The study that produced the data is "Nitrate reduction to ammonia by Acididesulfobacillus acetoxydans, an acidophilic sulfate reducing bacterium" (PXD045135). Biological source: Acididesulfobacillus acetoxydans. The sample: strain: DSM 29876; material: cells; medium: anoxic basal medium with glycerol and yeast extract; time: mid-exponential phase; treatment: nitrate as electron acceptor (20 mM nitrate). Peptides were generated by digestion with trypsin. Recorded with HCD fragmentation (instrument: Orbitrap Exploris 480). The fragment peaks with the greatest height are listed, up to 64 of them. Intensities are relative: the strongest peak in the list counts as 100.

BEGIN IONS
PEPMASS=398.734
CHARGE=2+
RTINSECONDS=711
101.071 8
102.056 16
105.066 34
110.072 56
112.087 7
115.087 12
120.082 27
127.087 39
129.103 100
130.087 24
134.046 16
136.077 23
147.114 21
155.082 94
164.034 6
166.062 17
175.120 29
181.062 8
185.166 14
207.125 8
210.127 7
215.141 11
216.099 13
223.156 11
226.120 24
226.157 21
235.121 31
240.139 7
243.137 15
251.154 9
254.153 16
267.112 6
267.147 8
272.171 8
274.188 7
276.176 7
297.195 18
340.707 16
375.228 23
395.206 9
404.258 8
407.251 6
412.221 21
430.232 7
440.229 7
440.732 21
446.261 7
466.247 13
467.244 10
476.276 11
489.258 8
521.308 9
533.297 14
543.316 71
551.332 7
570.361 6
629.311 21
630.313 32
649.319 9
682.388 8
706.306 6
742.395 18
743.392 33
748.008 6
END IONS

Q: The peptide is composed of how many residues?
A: 8 amino acid residues.

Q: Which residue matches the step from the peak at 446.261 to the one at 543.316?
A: Spacing 97.055 -> proline (P), residue mass 97.053.

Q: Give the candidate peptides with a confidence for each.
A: {"GPVPAKDL": 0.95}

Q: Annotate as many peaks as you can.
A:
  127.09 a2
  155.08 b2
  226.16 a3
  254.15 b3
  297.20 PAK internal
  375.23 y3
  412.22 PAKD internal
  446.26 y4
  543.32 y5
Probably mixed in: SQPHIYAGYR (3+), giving y1 175.12, b2 216.10, y3 395.21, y4 466.25, y5 629.31, y6 742.40